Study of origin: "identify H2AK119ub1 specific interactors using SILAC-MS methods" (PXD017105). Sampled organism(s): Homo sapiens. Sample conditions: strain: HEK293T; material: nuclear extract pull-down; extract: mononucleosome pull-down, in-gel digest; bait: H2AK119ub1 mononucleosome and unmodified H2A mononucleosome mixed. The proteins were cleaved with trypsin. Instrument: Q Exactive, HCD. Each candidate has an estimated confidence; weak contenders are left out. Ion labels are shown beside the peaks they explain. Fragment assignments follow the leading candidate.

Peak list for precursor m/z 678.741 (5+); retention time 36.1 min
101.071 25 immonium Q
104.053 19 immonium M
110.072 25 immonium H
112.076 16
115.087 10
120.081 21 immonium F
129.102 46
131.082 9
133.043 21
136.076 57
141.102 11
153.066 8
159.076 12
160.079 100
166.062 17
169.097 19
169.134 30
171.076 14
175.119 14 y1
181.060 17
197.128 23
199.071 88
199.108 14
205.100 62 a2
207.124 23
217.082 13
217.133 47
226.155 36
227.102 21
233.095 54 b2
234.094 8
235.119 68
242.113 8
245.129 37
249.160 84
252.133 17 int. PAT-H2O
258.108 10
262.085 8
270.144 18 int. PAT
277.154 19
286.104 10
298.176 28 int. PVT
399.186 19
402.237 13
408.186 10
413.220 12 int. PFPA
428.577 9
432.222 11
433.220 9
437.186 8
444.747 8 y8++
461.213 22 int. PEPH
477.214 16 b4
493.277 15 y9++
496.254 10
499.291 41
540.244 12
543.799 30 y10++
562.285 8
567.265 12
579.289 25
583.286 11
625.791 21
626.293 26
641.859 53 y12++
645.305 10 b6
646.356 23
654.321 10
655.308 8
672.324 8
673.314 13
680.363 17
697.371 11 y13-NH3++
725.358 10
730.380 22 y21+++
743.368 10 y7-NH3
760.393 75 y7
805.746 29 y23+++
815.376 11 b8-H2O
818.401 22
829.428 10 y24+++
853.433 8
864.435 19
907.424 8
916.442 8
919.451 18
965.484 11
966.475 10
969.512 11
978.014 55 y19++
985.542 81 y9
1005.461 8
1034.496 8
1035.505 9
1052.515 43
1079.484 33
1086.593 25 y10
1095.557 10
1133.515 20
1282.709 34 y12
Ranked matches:
* MTPFPATSAAPEPHPSTSTAQPVTPKPTSQATR [fairly confident, 90%]
Matched intensity: 35%
Bond coverage: 13 of 32
From protein: Mediator of DNA damage checkpoint protein 1 (MDC1, Q14676)
Protein positions: 1115-1147
Taxon: Homo sapiens